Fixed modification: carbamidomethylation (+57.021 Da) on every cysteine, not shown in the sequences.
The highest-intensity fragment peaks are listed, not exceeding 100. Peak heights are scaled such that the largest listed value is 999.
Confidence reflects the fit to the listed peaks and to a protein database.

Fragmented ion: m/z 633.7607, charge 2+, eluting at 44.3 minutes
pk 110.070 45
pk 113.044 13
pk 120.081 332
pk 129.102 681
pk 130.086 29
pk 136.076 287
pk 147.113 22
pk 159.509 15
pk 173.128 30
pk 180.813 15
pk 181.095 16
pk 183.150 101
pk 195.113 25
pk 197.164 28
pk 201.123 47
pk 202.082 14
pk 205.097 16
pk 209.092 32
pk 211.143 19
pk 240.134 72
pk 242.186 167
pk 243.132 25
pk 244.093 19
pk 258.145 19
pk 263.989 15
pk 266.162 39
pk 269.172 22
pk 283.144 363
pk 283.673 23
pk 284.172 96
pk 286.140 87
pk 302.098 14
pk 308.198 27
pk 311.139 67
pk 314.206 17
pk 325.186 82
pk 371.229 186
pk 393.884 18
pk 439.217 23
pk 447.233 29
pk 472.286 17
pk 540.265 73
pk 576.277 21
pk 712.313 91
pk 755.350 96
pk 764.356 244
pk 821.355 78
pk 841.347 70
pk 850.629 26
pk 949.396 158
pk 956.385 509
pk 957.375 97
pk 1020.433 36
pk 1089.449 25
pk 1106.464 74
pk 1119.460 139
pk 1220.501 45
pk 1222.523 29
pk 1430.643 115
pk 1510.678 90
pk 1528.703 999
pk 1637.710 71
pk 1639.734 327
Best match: FYDEGDTYEK
Probability correct: 99%
Molecular formula: C57H75N11O22 | Theoretical neutral mass: 1265.5088 Da | Precursor error: -1.6 ppm | Explained intensity: 41% | Bond coverage: 7 of 9 | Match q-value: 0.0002 | Source protein: Dynein, axonemal, heavy chain 3, isoform D (Dnah3, Q9VZ77) | Position in protein: 2592-2601 | Species: Drosophila melanogaster
Fragment annotation: {"120.081": "immonium F", "129.102": "y1-H2O", "130.086": "y1-NH3", "136.076": "immonium Y", "147.113": "y1", "258.145": "y2-H2O", "283.144": "a2", "302.098": "internal DEG", "311.139": "b2", "439.217": "y3", "540.265": "y4", "712.313": "y6", "841.347": "y7", "956.385": "y8", "1119.460": "y9"}
Probably co-isolated: LKEPPINSAENEEYHK [z=3] - b2 242.186, y2 284.172, b3 371.229, y3 447.233, y4 576.277, y12 1430.643

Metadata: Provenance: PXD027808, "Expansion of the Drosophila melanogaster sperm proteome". Sample species: Drosophila melanogaster. Proteins were proteolysed with trypsin. Acquired on Q Exactive.